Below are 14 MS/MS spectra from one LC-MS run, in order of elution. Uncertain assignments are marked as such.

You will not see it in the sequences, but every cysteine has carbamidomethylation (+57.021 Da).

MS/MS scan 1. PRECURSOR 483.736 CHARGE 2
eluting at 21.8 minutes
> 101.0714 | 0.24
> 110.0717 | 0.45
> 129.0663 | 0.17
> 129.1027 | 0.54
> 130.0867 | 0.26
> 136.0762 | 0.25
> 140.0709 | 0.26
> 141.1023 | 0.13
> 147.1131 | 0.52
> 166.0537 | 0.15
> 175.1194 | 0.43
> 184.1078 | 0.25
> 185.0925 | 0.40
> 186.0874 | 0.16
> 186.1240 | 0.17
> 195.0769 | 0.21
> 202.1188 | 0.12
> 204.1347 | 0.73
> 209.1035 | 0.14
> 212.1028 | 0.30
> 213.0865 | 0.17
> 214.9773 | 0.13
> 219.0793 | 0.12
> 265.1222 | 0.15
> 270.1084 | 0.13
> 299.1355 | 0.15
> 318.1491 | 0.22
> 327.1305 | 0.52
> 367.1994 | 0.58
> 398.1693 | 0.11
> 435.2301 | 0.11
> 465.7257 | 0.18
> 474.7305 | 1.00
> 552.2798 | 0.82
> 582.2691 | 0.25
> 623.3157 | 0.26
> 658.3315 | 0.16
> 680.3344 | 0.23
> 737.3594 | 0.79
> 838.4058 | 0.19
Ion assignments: 147.1131 [y1]; 204.1347 [y2]; 367.1994 [y3]; 552.2798 [y5]; 623.3157 [y6]; 680.3344 [y7]; 737.3594 [y8]; 838.4058 [y9]; 129.1027 [y1-H2O]; 130.0867 [y1-NH3]; 186.1240 [y2-H2O]; 212.1028 [b2-H2O]; 213.0865 [b2-NH3]; 270.1084 [b3-NH3]; 327.1305 [b4-NH3]; 398.1693 [b5-NH3]; 582.2691 [b7-H2O]; 101.0714 [a1]; 202.1188 [a2]; 474.7305 [parent-H2O²⁺]; 129.0663 [internal GA]; 186.0874 [internal GQ]; 136.0762 [Y immonium]
Proposed sequence: QTGGAGQYGK (0.99)
Mods: none
Elemental formula: C40H63N13O15
Neutral mass: 965.457 Da

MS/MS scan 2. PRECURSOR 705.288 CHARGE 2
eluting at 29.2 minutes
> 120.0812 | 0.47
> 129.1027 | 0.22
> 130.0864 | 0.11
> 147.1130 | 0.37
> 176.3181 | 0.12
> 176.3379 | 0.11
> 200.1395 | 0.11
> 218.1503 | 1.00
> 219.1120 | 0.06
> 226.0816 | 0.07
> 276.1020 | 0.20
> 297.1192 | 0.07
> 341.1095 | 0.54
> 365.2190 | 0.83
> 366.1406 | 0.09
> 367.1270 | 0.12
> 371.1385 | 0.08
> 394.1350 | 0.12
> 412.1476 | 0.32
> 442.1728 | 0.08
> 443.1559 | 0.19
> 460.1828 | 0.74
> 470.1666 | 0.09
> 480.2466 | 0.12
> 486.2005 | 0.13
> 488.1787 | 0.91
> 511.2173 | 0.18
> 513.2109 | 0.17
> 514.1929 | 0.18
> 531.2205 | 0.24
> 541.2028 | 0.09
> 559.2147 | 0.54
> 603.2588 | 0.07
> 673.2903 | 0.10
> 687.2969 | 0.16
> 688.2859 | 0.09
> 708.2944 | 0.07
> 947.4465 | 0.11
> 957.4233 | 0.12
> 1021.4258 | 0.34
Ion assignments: 708.2944 [y6]; 1021.4258 [y9]; 511.2173 [y9²⁺]; 603.2588 [y11²⁺]; 486.2005 [b5]; 957.4233 [y9-CH4SO]; 371.1385 [b4-H2O]; 673.2903 [parent-CH4SO²⁺]
Proposed sequence: M[Oxidation]GPSPSEGAEM[Oxidation]ER (0.90)
Mods: oxidation on M1 and oxidation on M11
Elemental formula: C54H88N16O24S2
Neutral mass: 1408.561 Da

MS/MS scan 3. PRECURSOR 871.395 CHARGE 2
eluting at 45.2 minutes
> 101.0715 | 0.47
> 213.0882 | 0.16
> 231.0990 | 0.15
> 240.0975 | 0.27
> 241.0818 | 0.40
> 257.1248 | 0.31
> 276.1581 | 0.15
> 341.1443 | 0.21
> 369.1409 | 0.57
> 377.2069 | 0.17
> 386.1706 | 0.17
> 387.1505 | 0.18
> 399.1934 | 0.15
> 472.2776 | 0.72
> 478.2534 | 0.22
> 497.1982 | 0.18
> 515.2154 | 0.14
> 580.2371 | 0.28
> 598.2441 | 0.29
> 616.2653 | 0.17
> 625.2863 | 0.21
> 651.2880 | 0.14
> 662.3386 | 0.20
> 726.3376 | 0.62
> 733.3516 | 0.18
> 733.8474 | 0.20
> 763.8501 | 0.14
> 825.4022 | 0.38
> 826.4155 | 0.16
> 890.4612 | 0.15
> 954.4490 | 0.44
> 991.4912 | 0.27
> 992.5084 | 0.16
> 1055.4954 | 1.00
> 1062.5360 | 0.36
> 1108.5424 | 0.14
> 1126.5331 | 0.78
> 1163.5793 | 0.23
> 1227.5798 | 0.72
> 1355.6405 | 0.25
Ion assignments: 276.1581 [y2]; 377.2069 [y3]; 478.2534 [y4]; 625.2863 [y5]; 726.3376 [y6]; 825.4022 [y7]; 954.4490 [y8]; 1055.4954 [y9]; 1126.5331 [y10]; 1227.5798 [y11]; 1355.6405 [y12]; 387.1505 [b3]; 515.2154 [b4]; 616.2653 [b5]; 662.3386 [y6-CH4SO]; 991.4912 [y9-CH4SO]; 1062.5360 [y10-CH4SO]; 1163.5793 [y11-CH4SO]; 733.3516 [y13-H2O²⁺]; 733.8474 [y13-NH3²⁺]; 241.0818 [b2-H2O]; 369.1409 [b3-H2O]; 497.1982 [b4-H2O]; 598.2441 [b5-H2O]; 231.0990 [a2]; 257.1248 [internal QQ]; 386.1706 [internal EQQ]; 101.0715 [Q immonium]
Proposed sequence: EEQQTATEVTM[Oxidation]TTEK (0.99)
Mods: oxidation on M11
Elemental formula: C69H116N18O32S
Neutral mass: 1740.775 Da

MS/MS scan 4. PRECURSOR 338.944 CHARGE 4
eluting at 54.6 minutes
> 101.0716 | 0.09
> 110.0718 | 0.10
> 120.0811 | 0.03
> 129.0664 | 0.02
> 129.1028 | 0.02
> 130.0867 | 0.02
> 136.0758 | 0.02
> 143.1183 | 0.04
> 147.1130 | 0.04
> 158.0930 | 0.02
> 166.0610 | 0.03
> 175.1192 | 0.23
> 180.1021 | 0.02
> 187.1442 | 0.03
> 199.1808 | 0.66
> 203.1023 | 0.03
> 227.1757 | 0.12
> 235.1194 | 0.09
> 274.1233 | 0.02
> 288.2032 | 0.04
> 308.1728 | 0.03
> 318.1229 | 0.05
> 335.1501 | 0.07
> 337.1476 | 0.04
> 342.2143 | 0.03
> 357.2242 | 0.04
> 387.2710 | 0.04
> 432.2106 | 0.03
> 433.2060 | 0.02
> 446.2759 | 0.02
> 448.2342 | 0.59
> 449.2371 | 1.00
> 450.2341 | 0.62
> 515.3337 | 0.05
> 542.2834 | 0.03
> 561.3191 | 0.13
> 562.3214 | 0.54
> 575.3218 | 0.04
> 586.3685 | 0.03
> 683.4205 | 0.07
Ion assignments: 175.1192 [y1]; 288.2032 [y2]; 387.2710 [y3]; 515.3337 [y4]; 586.3685 [y5]; 683.4205 [y6]; 342.2143 [y6²⁺]; 129.0664 [b2]; 101.0716 [a2]; 158.0930 [a3]; 110.0718 [H immonium]
Proposed sequence: GAGLHPHPAQVLR (0.90)
Mods: none
Elemental formula: C60H97N21O15
Neutral mass: 1351.747 Da

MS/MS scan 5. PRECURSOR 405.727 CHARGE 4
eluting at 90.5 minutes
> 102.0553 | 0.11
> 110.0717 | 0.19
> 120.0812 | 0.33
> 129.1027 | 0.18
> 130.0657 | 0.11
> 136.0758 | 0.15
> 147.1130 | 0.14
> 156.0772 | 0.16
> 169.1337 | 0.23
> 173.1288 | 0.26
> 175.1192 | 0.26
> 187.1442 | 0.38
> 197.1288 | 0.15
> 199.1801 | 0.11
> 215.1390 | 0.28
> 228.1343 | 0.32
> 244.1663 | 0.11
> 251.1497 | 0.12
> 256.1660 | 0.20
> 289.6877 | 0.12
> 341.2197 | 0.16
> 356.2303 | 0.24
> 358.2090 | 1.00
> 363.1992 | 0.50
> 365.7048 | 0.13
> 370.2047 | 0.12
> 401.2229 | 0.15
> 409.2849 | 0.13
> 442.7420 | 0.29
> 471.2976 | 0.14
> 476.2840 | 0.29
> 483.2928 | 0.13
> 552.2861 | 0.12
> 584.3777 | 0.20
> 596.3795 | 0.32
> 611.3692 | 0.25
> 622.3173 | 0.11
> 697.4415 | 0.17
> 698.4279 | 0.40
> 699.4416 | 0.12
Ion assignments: 175.1192 [y1]; 363.1992 [y3]; 476.2840 [y4]; 251.1497 [b2]; 365.7048 [b6²⁺]; 401.2229 [b7²⁺]; 442.7420 [b8-H2O²⁺]; 102.0553 [E immonium]; 110.0717 [H immonium]
Proposed sequence: HIHITQATEIITSR (0.90)
Mods: none
Elemental formula: C70H118N22O22
Neutral mass: 1618.879 Da

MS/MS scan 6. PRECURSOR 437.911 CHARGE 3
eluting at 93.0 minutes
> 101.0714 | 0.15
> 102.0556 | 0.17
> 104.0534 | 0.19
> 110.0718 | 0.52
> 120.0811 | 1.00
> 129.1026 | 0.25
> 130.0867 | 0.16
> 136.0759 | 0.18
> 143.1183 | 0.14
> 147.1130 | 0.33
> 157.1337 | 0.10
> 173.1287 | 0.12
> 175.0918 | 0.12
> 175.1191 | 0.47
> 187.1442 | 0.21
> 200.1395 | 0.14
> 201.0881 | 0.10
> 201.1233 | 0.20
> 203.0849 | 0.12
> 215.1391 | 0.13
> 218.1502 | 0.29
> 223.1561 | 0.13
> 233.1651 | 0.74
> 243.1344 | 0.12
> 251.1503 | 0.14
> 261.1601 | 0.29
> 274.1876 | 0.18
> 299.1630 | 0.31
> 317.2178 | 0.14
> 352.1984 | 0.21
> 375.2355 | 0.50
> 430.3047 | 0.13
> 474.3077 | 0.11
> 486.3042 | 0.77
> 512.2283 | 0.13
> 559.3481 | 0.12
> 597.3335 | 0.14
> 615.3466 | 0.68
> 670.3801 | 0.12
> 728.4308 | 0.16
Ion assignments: 147.1130 [y1]; 218.1502 [y2]; 317.2178 [y3]; 430.3047 [y4]; 559.3481 [y5]; 215.1391 [b2]; 352.1984 [b3]; 512.2283 [b4]; 129.1026 [y1-H2O]; 130.0867 [y1-NH3]; 200.1395 [y2-H2O]; 201.1233 [y2-NH3]; 670.3801 [y6-NH3]; 187.1442 [a2]; 101.0714 [Q immonium]; 102.0556 [E immonium]; 110.0718 [H immonium]
Proposed sequence: TLHCIQELVAK (0.90)
Mods: only the fixed ones
Elemental formula: C57H98N16O17S
Neutral mass: 1310.711 Da

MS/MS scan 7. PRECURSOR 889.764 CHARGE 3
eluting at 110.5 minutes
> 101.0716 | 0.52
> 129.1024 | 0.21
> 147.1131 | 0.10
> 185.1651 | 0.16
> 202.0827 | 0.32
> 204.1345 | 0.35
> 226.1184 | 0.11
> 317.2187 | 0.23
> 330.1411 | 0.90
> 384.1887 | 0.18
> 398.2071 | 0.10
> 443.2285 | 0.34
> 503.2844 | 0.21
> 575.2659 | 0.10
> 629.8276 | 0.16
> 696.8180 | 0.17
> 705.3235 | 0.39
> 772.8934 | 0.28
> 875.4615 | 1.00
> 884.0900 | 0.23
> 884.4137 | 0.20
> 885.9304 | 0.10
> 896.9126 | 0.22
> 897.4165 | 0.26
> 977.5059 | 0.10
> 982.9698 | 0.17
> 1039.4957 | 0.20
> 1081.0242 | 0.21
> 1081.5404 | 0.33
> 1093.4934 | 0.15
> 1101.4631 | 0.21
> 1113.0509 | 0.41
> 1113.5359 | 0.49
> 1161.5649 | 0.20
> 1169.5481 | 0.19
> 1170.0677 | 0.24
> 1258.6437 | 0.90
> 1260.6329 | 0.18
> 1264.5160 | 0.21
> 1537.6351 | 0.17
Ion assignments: 147.1131 [y1]; 204.1345 [y2]; 317.2187 [y3]; 503.2844 [y5]; 875.4615 [y8]; 1258.6437 [y12]; 629.8276 [y12²⁺]; 1039.4957 [y20²⁺]; 202.0827 [b2]; 330.1411 [b3]; 443.2285 [b4]; 575.2659 [b11²⁺]; 705.3235 [b13²⁺]; 896.9126 [b17²⁺]; 129.1024 [y1-H2O]; 696.8180 [b13-NH3²⁺]; 884.0900 [parent-NH3³⁺]; 226.1184 [internal QP]; 384.1887 [internal PSAQ]; 101.0716 [Q immonium]; 897.4165 [b17²⁺ iso1]
Proposed sequence: SNQLFNGHGGHLM[Oxidation]PSAQPQFGELGK (0.90)
Mods: oxidation on M13
Elemental formula: C116H175N35O36S
Neutral mass: 2666.270 Da

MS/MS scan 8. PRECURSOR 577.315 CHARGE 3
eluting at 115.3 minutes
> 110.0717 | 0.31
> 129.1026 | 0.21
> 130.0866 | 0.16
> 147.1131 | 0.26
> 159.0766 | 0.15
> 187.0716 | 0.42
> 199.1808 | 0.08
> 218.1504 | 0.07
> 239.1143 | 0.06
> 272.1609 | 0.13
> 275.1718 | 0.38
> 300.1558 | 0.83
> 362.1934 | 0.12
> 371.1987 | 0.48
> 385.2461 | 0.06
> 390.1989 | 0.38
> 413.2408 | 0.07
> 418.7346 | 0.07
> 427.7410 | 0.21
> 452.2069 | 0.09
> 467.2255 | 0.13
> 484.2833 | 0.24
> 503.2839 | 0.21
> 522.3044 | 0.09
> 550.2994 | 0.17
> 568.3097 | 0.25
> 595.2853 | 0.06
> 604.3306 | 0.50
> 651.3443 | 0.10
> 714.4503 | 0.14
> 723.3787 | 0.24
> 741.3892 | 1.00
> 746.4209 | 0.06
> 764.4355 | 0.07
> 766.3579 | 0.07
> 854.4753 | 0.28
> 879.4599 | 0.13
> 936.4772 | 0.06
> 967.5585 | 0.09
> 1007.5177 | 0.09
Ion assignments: 714.4503 [y6]; 159.0766 [b2]; 766.3579 [b9]; 452.2069 [b10²⁺]; 110.0717 [H immonium]
Proposed sequence: SAVDHAGGAHIVVDLIR (0.90)
Mods: none
Elemental formula: C75H124N24O23
Neutral mass: 1728.923 Da

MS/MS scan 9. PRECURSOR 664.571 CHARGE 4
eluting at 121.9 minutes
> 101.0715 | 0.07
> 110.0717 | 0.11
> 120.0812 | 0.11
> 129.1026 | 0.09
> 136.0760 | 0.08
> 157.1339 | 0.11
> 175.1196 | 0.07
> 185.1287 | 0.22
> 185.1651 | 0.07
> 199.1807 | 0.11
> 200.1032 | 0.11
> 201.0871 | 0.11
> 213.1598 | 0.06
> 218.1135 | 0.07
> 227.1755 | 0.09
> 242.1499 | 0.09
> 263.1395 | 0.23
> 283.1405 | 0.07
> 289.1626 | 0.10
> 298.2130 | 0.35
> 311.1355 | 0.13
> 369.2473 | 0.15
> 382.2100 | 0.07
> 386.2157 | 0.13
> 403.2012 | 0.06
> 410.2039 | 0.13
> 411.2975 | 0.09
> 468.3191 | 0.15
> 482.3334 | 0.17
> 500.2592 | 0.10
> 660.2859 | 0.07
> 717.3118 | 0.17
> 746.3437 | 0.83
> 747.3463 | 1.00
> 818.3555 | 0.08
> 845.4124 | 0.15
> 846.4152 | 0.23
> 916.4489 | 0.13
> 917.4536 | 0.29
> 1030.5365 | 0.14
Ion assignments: 175.1196 [y1]; 289.1626 [y2]; 386.2157 [y3]; 500.2592 [y4]; 660.2859 [y5]; 717.3118 [y6]; 818.3555 [y7]; 201.0871 [b2]; 311.1355 [b4-H2O]; 410.2039 [b5-H2O]; 110.0717 [H immonium]
Proposed sequence: EAGAVIIGVSNMHELGTGTTGCNPNR (0.90)
Mods: only the fixed ones
Elemental formula: C108H179N35O39S2
Neutral mass: 2654.255 Da

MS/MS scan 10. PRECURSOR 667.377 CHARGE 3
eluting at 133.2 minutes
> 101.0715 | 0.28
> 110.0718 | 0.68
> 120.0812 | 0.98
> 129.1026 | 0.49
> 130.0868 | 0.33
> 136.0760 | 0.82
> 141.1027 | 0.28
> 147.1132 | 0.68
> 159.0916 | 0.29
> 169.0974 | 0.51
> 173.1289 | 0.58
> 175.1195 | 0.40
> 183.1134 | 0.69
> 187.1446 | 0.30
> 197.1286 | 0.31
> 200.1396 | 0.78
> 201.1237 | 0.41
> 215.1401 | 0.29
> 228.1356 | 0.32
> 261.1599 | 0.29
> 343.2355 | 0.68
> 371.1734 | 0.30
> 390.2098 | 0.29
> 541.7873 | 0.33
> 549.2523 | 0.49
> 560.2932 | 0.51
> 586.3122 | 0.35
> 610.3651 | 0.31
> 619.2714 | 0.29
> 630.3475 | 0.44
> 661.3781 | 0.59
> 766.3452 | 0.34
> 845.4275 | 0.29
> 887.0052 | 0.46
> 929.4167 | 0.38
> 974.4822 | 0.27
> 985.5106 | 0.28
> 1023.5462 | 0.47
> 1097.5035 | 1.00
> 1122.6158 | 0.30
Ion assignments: 147.1132 [y1]; 343.2355 [y3]; 1023.5462 [y9]; 1122.6158 [y10]; 630.3475 [y11²⁺]; 887.0052 [y16²⁺]; 228.1356 [b2]; 129.1026 [y1-H2O]; 130.0868 [y1-NH3]; 610.3651 [b6-H2O]; 101.0715 [a1]; 200.1396 [a2]; 661.3781 [parent-H2O³⁺]; 110.0718 [H immonium]
Proposed sequence: QVSSLILHVEEAHTLPVK (0.90)
Mods: none
Elemental formula: C90H150N24O27
Neutral mass: 1999.109 Da

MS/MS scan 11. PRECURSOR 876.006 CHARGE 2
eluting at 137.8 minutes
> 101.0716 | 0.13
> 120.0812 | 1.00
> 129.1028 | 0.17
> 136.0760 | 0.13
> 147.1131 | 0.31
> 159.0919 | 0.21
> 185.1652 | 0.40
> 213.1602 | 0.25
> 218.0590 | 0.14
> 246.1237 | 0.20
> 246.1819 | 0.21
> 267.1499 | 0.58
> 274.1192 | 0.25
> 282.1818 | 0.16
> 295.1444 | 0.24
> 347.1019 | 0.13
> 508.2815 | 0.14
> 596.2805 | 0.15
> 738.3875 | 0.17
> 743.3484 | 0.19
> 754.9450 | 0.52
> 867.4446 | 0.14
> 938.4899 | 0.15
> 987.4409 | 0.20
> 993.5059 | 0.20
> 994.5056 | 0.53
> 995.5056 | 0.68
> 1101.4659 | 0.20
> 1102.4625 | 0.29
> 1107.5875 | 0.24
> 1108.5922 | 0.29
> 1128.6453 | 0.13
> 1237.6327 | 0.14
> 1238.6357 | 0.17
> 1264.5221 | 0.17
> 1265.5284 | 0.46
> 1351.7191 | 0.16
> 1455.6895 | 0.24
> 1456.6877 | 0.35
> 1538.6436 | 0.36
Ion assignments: 147.1131 [y1]; 246.1819 [y2]; 1128.6453 [y10]; 754.9450 [y14²⁺]; 129.1028 [y1-H2O]; 101.0716 [Q immonium]
Proposed sequence: LEPLAVVDLRPQSSVK (0.90)
Mods: none
Elemental formula: C78H135N21O24
Neutral mass: 1749.997 Da

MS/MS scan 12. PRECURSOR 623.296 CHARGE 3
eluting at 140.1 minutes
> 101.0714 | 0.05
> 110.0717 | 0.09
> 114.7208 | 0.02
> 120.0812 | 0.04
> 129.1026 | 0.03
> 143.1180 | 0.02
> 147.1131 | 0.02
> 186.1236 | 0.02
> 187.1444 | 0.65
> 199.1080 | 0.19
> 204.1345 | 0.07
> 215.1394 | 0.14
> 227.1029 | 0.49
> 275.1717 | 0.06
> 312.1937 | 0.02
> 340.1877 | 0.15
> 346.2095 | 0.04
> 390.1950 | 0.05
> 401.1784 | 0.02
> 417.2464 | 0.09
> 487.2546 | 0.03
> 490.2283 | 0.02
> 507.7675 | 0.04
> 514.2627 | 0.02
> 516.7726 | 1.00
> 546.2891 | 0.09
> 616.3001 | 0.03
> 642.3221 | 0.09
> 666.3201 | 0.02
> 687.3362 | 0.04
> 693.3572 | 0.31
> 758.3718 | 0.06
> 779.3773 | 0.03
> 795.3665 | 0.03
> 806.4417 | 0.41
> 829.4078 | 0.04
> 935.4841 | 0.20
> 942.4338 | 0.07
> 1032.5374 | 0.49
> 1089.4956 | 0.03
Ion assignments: 666.3201 [y5]; 795.3665 [y6]; 942.4338 [y7]; 1089.4956 [y8]; 401.1784 [b3]; 514.2627 [b4]; 642.3221 [b5]; 779.3773 [b6]; 390.1950 [b6²⁺]; 101.0714 [Q immonium]; 110.0717 [H immonium]; 120.0812 [F immonium]
Proposed sequence: REDIQHFFEEFQSR (0.90)
Mods: none
Elemental formula: C83H118N24O26
Neutral mass: 1866.866 Da
Probable co-eluting peptide: TLPEIFEAAAGK [z=2] - 147.1131 [y1]; 204.1345 [y2]; 215.1394 [b2]; 275.1717 [y3]; 312.1937 [b3]; 346.2095 [y4]; 417.2464 [y5]; 546.2891 [y6]; 693.3572 [y7]; 806.4417 [y8]; 935.4841 [y9]; 1032.5374 [y10]

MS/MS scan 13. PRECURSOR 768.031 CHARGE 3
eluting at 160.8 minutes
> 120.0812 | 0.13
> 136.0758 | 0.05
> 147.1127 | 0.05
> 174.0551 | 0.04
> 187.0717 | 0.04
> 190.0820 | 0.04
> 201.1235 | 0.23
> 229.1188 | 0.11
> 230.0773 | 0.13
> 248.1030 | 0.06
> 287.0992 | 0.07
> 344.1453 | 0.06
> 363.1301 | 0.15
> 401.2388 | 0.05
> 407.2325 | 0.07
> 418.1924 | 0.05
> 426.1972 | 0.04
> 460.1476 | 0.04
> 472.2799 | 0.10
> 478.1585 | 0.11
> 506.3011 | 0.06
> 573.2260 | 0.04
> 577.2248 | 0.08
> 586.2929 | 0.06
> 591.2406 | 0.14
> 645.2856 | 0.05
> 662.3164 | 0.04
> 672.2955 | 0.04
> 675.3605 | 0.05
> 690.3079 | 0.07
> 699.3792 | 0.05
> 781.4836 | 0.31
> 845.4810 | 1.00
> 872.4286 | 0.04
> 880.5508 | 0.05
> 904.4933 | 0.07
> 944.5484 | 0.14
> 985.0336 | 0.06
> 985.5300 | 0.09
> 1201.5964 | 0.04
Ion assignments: 147.1127 [y1]; 472.2799 [y4]; 418.1924 [y7²⁺]; 230.0773 [b2]; 426.1972 [b4-H2O]; 120.0812 [F immonium]; 136.0758 [Y immonium]
Proposed sequence: DNITVFVSNLSYNM[Oxidation]TDPEVK (0.60)
Neutral mass: 2301.071 Da

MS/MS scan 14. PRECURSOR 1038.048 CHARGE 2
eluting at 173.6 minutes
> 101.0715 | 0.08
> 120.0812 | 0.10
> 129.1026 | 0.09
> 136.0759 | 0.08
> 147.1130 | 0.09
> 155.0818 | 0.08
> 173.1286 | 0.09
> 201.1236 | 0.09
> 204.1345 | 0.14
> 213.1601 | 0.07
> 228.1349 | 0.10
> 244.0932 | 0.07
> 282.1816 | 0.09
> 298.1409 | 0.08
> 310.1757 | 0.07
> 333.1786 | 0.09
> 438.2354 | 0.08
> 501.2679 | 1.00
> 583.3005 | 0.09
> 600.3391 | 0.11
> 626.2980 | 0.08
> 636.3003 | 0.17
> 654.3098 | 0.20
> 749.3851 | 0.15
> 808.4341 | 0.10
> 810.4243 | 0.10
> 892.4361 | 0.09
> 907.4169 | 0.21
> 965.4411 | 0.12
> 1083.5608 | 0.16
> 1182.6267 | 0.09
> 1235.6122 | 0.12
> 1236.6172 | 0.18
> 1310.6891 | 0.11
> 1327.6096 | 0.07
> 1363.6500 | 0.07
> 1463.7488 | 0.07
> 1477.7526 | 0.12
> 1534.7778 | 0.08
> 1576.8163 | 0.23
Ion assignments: 147.1130 [y1]; 892.4361 [y8]; 1235.6122 [y11]; 213.1601 [b2]; 129.1026 [y1-H2O]; 282.1816 [b3-H2O]; 101.0715 [Q immonium]; 1236.6172 [y11 iso1]
Proposed sequence: VLSLEANITELSSQLNESK (0.60)
Neutral mass: 2074.081 Da

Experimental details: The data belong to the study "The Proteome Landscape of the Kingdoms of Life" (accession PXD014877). Sample conditions: organism: Gallus gallus; fraction: high-pH fraction 7. Peptides were generated by digestion with trypsin. Data were collected with HCD fragmentation on Q Exactive.